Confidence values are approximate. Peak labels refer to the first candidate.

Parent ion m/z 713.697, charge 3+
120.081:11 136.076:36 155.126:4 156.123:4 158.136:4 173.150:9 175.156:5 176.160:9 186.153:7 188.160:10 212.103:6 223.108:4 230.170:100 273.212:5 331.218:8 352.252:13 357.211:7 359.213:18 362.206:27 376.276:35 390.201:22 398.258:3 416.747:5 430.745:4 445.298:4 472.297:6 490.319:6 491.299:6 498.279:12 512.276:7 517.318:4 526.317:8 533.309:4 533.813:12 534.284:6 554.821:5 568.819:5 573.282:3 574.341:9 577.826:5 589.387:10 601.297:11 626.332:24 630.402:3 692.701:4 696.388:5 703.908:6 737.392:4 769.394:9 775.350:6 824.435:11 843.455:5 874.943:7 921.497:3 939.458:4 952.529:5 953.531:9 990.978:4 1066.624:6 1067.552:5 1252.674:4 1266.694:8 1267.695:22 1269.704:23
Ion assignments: 376.276 is y1, 491.299 is y2, 331.218 is b1, 357.211 is b4^2, 430.745 is b5^2, 512.276 is b6^2, 568.819 is b7^2, 626.332 is b8^2, 574.341 is y3-64, 824.435 is y5-64, 939.458 is y6-64, 696.388 is b4-17, 843.455 is b5-17, 120.081 is F immonium, 136.076 is Y immonium, 230.170 is whole tag
Peptide call: [TMT6plex]-TRPEFYLN[Deamidated]SYM[Oxidation]N[Deamidated]K[TMT6plex]
How sure: 0.98
Formula: C91[13C]8H149N19[15N]2O29S; Calculated monoisotopic mass: 2138.0760 Da; Share of listed intensity explained: 42%; Cleavages seen: 8 of 12; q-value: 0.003; From protein: Collagen alpha-3(VI) chain (COL6A3, P12111); Residues: 1076-1088; Order not fixed by the main ion series: R2-E4, S9-M11

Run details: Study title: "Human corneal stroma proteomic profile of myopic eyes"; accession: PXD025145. The biological material was derived from Homo sapiens. Conditions of this sample: run type: fraction series; material: corneal stroma tissue (surgical lenticule); clinical group: myopia; tmt channels: low myopia (3 pools) and high myopia (3 pools); fraction: fraction 5. Cleaved with trypsin. Fragmentation by HCD; spectra measured on Q Exactive.